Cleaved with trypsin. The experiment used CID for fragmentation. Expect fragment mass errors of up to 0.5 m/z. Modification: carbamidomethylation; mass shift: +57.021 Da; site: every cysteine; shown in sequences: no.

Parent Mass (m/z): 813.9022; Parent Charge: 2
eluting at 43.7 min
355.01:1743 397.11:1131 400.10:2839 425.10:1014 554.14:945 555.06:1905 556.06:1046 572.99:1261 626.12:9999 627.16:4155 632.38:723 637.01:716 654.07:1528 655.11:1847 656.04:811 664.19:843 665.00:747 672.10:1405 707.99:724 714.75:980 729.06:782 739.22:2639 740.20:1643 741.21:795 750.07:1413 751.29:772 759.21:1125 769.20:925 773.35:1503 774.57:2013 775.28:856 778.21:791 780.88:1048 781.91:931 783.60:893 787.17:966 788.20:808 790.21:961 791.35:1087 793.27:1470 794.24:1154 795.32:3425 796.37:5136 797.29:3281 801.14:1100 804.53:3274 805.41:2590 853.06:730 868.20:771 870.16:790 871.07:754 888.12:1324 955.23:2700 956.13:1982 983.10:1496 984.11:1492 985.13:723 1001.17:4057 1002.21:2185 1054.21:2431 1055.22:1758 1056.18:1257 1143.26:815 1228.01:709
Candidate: EETNVVSELPEPQR
Confidence: 0.90
Elemental formula: C68H111N19O27; Theoretical neutral mass: 1625.7897 Da; Precursor mass error: +0.1 ppm; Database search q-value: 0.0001
Annotation: 400.10 = y3; 626.12 = y5; 739.22 = y6; 868.20 = y7; 955.23 = y8; 1054.21 = y9; 572.99 = b5; 672.10 = b6; 759.21 = b7; 888.12 = b8; 1001.17 = b9; 555.06 = b5-H2O; 654.07 = b6-H2O; 655.11 = b6-NH3; 870.16 = b8-H2O; 804.53 = p-H2O²⁺; 627.16 = y5 M+1; 656.04 = b6-NH3 M+1; 740.20 = y6 M+1; 956.13 = y8 M+1; 1002.21 = b9 M+1; 1055.22 = y9 M+1